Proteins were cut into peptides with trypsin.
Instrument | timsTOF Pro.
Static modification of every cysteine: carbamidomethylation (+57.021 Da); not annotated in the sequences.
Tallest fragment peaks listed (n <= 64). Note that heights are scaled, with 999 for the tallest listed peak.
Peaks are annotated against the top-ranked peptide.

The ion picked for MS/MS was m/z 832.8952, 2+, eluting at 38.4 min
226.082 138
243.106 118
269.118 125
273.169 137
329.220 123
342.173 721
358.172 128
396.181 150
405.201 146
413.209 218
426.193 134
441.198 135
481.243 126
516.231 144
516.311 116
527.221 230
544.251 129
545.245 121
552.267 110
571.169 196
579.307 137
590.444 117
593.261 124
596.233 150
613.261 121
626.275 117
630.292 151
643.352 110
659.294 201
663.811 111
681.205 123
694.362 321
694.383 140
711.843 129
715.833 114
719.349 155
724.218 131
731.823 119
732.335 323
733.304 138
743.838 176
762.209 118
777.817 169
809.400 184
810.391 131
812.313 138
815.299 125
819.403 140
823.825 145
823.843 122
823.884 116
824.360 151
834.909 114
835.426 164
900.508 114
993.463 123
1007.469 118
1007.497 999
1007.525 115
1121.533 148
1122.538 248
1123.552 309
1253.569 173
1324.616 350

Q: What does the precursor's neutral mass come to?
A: Result 1663.776 Da; calc: (m/z − 1.00728) × 2.

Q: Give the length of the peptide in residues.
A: Peptide length = 15 residues.

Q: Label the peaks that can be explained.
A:
694.362 → y6
809.400 → y7
405.201 → y7++
1007.497 → y9
1121.533 → y10
711.843 → y13++
243.106 → b2
342.173 → b3
413.209 → b4
544.251 → b5
552.267 → y10-H2O++
226.082 → b2-NH3
396.181 → b4-NH3
527.221 → b5-NH3
823.884 → precursor-H2O++

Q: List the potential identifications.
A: NQVAMNPTN(deam)TIFDAK (95%)

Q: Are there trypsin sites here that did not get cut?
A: No missed cleavages.